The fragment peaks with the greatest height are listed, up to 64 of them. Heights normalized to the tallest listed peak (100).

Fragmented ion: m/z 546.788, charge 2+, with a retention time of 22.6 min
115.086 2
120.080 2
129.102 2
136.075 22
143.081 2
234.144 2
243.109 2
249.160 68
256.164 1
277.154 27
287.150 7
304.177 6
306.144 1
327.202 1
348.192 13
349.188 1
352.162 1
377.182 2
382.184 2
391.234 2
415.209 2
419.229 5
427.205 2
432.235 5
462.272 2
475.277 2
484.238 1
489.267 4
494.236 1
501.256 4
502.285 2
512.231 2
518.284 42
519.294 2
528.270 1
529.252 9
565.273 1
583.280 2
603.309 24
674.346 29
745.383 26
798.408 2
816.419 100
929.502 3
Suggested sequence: YIAAAGGPSASK
Reliability: 0.99
Molecular formula: C48H77N13O16 | Calculated monoisotopic mass: 1091.5611 Da | Explained intensity: 76% | Bonds covered: 7 of 11 | Observed mass: 1091.561 Da | Order not shown by the fragments: P8-A10, S11-K12
Fragment assignments: y2 = 234.144 | y5 = 489.267 | y7 = 603.309 | y8 = 674.346 | y9 = 745.383 | y10 = 816.419 | y11 = 929.502 | b2 = 277.154 | b3 = 348.192 | b4 = 419.229 | y1-H2O = 129.102 | y10-H2O = 798.408 | a2 = 249.160 | a4 = 391.234 | internal-AA-CO = 115.086 | internal-AA = 143.081 | internal-IAA = 256.164 | internal-IAAA = 327.202 | imm(Y) = 136.075

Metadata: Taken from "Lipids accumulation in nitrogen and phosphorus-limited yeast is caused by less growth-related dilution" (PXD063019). Species in the dataset: Yarrowia lipolytica and Rhodotorula toruloides. Conditions of this sample: strain: IFO0880; material: cells; method: label-free data-dependent acquisition, Orbitrap Fusion Lumos. Proteins were proteolysed with trypsin. Frag. method: HCD.